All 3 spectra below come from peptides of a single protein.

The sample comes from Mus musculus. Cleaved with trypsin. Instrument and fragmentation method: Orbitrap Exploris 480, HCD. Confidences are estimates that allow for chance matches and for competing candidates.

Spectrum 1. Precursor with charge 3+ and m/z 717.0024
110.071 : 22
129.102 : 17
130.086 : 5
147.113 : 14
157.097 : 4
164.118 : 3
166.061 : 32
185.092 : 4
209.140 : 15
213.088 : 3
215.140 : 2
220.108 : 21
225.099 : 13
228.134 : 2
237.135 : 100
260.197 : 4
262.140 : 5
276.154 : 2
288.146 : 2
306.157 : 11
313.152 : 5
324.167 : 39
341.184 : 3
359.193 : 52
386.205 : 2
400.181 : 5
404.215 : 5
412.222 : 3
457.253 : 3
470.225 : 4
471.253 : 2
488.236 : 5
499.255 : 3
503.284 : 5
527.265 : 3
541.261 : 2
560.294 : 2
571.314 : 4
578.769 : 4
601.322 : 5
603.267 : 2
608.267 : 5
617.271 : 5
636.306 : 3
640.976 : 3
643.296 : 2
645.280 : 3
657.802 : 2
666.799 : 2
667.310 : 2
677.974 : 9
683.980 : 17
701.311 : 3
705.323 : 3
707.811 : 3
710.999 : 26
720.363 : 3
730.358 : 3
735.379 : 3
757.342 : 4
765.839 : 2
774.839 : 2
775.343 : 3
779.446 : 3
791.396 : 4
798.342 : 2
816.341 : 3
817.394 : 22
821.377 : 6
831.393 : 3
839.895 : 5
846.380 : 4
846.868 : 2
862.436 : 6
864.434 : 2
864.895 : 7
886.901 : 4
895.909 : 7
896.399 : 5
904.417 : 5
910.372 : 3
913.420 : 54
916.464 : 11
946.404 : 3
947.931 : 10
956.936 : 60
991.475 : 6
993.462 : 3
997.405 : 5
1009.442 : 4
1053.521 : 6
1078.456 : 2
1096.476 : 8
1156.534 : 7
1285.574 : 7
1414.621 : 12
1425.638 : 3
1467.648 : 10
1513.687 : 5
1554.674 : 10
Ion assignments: 147.113: y1 +K, 262.140: y2 +D, 359.193: y3 +P, 488.236: y4 +E, 601.322: y5 +L, 730.358: y6 +E, 817.394: y7 +S, 916.464: y8 +V, 1053.521: y9 +H, 527.265: y9^2+, 1156.534: y10 +C, 578.769: y10^2+, 1285.574: y11 +E, 643.296: y11^2+, 1414.621: y12 +E, 707.811: y12^2+, 1513.687: y13 +V, 757.342: y13^2+, 821.377: y15^2+ +GA, 864.895: y16^2+ +S, 913.420: y17^2+ +P, 956.936: y18^2+ +S, 683.980: y19^3+ +H, 237.135: b2 +VH, 324.167: b3 +S, 636.306: b7, 735.379: b8 +V, 993.462: b10 +EE, 1096.476: b11 +C, 617.271: b12^2+ +H, 666.799: b13^2+ +V, 774.839: b15^2+ +SE, 831.393: b16^2+ +L, 895.909: b17^2+ +E, 129.102: y1-H2O, 130.086: y1-NH3, 341.184: y3-H2O, 470.225: y4-H2O, 904.417: y17-H2O^2+, 947.931: y18-H2O^2+, 306.157: b3-H2O, 1078.456: b11-H2O, 608.267: b12-H2O^2+, 657.802: b13-H2O^2+, 701.311: b14-H2O^2+, 765.839: b15-H2O^2+, 886.901: b17-H2O^2+, 209.140: a2, 710.999: prec-H2O^3+, 157.097: int. SP-CO, 185.092: int. SP, 213.088: int. PD, 225.099: int. HS, 228.134: int. GAV, 313.152: int. PSGA, 412.222: int. PSGAV, 541.261: int. PSGAVE, 110.071: immonium H, 775.343: b15^2+ isotope
Sequence: VHSPSGAVEECHVSELEPDK (99%)

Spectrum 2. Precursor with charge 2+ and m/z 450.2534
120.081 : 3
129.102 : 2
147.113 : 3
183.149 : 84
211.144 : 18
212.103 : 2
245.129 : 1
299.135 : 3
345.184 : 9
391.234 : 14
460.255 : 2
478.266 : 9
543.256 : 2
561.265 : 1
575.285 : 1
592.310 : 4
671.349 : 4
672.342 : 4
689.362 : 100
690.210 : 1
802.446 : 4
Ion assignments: 147.113: y1 +K, 391.234: y3 +PF, 478.266: y4 +S, 592.310: y5 +N, 689.362: y6 +P, 345.184: y6^2+, 802.446: y7 +I, 211.144: b2 +PI, 129.102: y1-H2O, 460.255: y4-H2O, 575.285: y5-NH3, 671.349: y6-H2O, 672.342: y6-NH3, 183.149: a2, 212.103: int. PN, 245.129: int. PF, 299.135: int. PNS, 543.256: int. PNSPF, 120.081: immonium F
Sequence: PIPNSPFK (99%)

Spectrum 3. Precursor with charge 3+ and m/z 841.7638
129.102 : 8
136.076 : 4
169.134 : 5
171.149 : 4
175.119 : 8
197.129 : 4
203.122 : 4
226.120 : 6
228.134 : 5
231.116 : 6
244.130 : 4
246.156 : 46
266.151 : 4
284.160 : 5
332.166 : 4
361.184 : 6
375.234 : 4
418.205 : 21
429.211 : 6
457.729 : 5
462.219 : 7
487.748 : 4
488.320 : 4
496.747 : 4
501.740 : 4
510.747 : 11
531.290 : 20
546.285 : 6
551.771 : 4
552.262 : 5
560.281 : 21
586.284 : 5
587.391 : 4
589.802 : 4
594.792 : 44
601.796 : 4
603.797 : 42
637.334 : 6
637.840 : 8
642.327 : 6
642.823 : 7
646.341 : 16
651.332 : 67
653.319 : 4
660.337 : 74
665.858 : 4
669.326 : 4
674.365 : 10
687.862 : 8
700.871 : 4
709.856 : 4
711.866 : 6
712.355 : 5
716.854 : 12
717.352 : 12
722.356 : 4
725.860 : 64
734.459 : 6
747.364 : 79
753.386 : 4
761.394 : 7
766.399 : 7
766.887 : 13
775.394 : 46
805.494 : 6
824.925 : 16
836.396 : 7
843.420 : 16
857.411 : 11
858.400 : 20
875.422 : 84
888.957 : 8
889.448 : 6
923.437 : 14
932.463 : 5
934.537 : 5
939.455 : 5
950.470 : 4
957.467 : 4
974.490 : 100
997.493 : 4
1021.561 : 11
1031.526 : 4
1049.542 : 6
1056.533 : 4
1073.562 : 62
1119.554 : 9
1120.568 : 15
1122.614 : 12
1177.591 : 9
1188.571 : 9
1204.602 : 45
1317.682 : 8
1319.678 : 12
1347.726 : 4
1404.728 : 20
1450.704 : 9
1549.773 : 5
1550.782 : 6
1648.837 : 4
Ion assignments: 175.119: y1 +R, 246.156: y2 +A, 361.184: y3 +D, 418.205: y4 +G, 531.290: y5 +I, 266.151: y5^2+, 660.337: y6 +E, 747.364: y7 +S, 875.422: y8 +Q, 974.490: y9 +V, 487.748: y9^2+, 1073.562: y10 +V, 1204.602: y11 +M, 1317.682: y12 +I, 1404.728: y13 +S, 244.130: b2 +KN(deam), 722.356: b7, 836.396: b8 +N, 923.437: b9 +S, 462.219: b9^2+, 510.747: b10^2+ +P, 1119.554: b11 +V, 560.281: b11^2+, 603.797: b12^2+ +S, 1319.678: b13 +I, 1450.704: b14 +M, 725.860: b14^2+, 1549.773: b15 +V, 775.394: b15^2+, 1648.837: b16 +V, 824.925: b16^2+, 888.957: b17^2+ +Q, 932.463: b18^2+ +S, 642.327: y6-H2O, 857.411: y8-H2O, 858.400: y8-NH3, 429.211: y8-H2O^2+, 957.467: y9-NH3, 1056.533: y10-NH3, 226.120: b2-H2O, 501.740: b10-H2O^2+, 551.771: b11-NH3^2+, 1188.571: b12-H2O, 594.792: b12-H2O^2+, 716.854: b14-H2O^2+, 717.352: b14-NH3^2+, 766.887: b15-NH3^2+, 169.134: int. PV-CO, 197.129: int. PV, 203.122: int. MV-CO, 228.134: int. VQ, 231.116: int. MV, 284.160: int. SPV, 332.166: int. SIM, 1550.782: b15 isotope
Sequence: KN(deam)GNHVANSPVSIMVVQSEIGDAR (95%)

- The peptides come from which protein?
  Filamin-B (Flnb, Q80X90).